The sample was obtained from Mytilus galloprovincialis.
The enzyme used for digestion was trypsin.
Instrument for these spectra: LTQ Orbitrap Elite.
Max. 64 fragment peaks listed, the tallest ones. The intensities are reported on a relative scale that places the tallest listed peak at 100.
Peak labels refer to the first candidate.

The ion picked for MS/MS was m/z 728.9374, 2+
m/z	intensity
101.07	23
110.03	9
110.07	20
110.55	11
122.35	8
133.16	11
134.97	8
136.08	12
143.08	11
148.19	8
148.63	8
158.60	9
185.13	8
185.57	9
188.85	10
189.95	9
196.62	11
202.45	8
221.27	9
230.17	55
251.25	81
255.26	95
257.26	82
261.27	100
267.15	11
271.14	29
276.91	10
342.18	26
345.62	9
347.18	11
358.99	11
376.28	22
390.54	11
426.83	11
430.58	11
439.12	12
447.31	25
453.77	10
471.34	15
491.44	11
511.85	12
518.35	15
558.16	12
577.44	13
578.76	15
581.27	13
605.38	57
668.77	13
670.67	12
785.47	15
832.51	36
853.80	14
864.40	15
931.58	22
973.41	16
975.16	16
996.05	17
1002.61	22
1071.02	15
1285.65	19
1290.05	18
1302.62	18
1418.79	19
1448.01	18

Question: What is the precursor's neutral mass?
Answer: In daltons, 1455.860, from (m/z − 1.00728) × 2.

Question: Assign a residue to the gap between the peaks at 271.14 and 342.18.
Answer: Spacing 71.04 -> alanine (A), residue mass 71.04.

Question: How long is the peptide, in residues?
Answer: It contains 13 residues.

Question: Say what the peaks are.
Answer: 376.28 = y(1) +K(tmt); 447.31 = y(2) +A; 518.35 = y(3) +A; 605.38 = y(4) +S; 832.51 = y(6) +NI; 931.58 = y(7) +V; 1002.61 = y(8) +A; 143.08 = b(2) +AA; 271.14 = b(3) +Q; 342.18 = b(4) +A; 101.07 = imm Q; 230.17 = tag ion

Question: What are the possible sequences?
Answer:
1) AAQALAVNISAAK(tmt) [confident, 99%]

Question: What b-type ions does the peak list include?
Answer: b2, b3 and b4.

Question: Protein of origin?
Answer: T-complex protein 1 subunit zeta (MGAL_10B007667, A0A8B6F9J1), residues 16 to 28.

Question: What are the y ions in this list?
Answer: y1, y2, y3, y4, y6, y7 and y8.

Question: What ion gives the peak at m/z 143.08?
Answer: At m/z 143.08: b(2), corresponding to the first 2 residues (AA), charge 1+.